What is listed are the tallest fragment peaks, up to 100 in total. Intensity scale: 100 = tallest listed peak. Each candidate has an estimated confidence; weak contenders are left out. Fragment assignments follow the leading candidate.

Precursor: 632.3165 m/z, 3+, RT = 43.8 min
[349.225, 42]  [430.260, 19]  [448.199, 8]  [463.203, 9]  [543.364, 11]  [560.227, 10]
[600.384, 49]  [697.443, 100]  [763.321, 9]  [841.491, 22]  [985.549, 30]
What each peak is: y5 at 543.364; y6 +G at 600.384; y7 +P at 697.443; y7++ at 349.225; y9 +GS at 841.491; y11 +GS at 985.549; b3 +WNF at 448.199; b5 +EW at 763.321; internal FEW at 463.203
Possible identities:
1. WNFEWFGSGSPGLLAAR: probable
Modified residues: none
Mass error: +6.0 ppm
Backbone bonds with an ion: 7 of 16
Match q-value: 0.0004
Precursor neutral mass: 1893.928 Da

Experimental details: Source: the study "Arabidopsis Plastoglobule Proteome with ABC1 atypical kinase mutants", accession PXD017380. The sample derives from Arabidopsis thaliana. Conditions of this sample: strain: Col-0; time: 2.5 weeks growth; medium: soil, 16 hour photoperiod. Digestion was done with trypsin. MS instrument: Q Exactive.